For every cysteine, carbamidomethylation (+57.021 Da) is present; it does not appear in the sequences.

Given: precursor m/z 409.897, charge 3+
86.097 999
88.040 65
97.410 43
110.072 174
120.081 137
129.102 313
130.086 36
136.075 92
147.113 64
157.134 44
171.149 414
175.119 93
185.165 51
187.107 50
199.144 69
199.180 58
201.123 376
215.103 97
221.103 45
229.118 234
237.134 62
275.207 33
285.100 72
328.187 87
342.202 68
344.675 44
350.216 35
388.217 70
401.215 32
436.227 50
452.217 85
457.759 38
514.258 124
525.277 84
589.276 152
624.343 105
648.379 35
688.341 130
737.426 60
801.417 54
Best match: VVDLIVHM[+15.9949]SKA (confident, 99%)
Modifications: oxidation on M8 | Matched intensity: 75% | Cleavages seen: 6 of 10 | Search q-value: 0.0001 | Stretches of unproven order: M8-A11
Labelled peaks:
m/z 452.217: y4
m/z 589.276: y5
m/z 688.341: y6
m/z 344.675: y6(2+)
m/z 801.417: y7
m/z 401.215: y7(2+)
m/z 457.759: y8(2+)
m/z 199.144: b2
m/z 201.123: y2-NH3
m/z 388.217: y4-CH4SO
m/z 525.277: y5-CH4SO
m/z 624.343: y6-CH4SO
m/z 737.426: y7-CH4SO
m/z 171.149: a2
m/z 187.107: int. VD-CO
m/z 215.103: int. VD
m/z 229.118: int. DL
m/z 237.134: int. VH
m/z 285.100: int. HM[+15.9949]
m/z 328.187: int. VDL
m/z 342.202: int. DLI
m/z 350.216: int. IVH
m/z 86.097: imm. L/I
m/z 88.040: imm. D
m/z 110.072: imm. H

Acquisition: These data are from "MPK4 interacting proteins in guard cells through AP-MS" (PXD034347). Species of origin: Arabidopsis thaliana. Recorded for this sample: treatment: bait: anti-FLAG immunoprecipitation; extract: anti-FLAG immunoprecipitate. Digestion was done with trypsin. How were the spectra acquired? On Q Exactive, using HCD.